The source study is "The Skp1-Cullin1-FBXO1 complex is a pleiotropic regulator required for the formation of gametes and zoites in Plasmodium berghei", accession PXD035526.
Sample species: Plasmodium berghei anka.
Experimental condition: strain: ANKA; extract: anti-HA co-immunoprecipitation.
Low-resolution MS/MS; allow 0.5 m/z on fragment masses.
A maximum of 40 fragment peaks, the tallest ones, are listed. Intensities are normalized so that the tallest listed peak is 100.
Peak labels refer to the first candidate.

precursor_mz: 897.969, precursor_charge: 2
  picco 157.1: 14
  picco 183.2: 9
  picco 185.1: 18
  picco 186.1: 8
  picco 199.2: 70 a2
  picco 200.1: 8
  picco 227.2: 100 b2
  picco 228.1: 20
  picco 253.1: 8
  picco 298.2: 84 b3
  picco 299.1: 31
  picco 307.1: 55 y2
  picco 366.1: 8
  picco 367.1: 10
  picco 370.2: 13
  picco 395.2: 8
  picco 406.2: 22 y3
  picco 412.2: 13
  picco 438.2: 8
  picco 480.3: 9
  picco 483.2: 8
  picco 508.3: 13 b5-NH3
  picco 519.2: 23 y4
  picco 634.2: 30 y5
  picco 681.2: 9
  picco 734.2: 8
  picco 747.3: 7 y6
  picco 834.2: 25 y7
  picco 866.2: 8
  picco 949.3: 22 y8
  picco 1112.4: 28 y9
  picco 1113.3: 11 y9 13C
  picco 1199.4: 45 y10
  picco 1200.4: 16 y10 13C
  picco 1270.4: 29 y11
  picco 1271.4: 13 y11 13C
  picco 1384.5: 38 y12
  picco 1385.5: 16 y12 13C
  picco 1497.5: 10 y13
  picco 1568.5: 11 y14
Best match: ILALNASYDSIDLVC[Carbamidomethyl]K [99%]
Mods: carbamidomethylation on C15 | Molecular formula: C79H131N19O26S | Calculated monoisotopic mass: 1793.9233 Da | Matched intensity: 75% | Cleavages seen: 13 of 15 | Observed mass: 1793.923 Da